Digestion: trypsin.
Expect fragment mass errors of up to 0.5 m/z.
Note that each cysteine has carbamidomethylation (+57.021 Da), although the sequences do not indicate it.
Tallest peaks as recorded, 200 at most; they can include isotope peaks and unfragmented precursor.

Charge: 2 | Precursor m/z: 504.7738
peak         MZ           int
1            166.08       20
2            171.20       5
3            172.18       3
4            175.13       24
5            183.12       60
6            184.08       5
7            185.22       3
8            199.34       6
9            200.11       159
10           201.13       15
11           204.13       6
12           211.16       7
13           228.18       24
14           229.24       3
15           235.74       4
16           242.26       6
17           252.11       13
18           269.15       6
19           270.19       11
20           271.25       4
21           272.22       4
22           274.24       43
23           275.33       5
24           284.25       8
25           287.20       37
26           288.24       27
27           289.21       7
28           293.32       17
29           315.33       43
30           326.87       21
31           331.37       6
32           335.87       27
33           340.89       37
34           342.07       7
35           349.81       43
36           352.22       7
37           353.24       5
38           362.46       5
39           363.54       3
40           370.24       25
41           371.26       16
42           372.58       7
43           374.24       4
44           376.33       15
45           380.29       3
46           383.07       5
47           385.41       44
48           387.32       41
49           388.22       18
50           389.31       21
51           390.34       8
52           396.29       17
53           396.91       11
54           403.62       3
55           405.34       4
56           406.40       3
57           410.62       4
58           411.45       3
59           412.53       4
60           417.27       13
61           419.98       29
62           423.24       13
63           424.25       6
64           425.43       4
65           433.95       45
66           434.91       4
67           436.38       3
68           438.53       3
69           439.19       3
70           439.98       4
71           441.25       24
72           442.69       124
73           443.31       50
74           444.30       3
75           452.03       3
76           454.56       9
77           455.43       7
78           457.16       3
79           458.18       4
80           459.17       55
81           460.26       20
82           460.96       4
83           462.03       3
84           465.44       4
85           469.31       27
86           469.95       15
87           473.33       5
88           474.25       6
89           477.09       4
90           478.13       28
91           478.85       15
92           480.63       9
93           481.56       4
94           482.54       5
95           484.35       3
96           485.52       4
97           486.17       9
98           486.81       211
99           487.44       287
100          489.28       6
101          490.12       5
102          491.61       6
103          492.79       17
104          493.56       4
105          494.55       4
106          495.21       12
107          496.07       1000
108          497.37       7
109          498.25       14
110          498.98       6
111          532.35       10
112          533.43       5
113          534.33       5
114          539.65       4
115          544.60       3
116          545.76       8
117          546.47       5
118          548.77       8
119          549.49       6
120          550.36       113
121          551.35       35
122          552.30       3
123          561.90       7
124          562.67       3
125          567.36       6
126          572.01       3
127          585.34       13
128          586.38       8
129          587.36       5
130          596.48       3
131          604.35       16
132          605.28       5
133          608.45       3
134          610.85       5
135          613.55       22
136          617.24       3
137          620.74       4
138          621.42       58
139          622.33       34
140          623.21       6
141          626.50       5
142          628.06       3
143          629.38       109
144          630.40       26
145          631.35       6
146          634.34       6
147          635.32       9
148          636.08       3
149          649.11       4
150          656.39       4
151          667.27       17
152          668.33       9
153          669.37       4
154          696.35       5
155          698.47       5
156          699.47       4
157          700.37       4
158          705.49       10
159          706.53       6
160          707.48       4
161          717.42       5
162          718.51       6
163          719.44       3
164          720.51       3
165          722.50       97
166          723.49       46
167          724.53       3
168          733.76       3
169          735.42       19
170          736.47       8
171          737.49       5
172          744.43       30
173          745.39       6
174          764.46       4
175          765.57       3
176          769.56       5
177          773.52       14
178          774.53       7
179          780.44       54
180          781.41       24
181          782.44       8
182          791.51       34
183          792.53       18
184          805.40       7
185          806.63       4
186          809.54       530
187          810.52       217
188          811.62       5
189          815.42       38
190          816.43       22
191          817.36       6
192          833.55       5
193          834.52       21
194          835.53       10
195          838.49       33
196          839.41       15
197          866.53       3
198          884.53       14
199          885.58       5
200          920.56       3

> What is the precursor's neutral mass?
Multiplying (m/z − 1.00728) by 2 gives a neutral mass of 1007.533 Da.

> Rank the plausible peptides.
AQSTAYLVR
Confidence: 99%

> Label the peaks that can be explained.
175.13  y1
274.24  y2
387.32  y3
550.36  y4
621.42  y5
722.50  y6
809.54  y7
469.31  y8 2+
200.11  b2
287.20  b3
622.33  b6
834.52  b8
791.51  y7-H2O
183.12  b2-NH3
441.25  b5-H2O
496.07  parent-H2O 2+
551.35  y4 M+1
623.21  b6 M+1
723.49  y6 M+1
792.53  y7-H2O M+1
810.52  y7 M+1
835.53  b8 M+1

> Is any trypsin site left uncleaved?
No.

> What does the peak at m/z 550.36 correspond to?
The peak at m/z 550.36 is y4: the last 4 residues (YLVR), charge 1+.

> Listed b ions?
b2, b3, b6 and b8.

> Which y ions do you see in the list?
y1, y2, y3, y4, y5, y6, y7 and y8.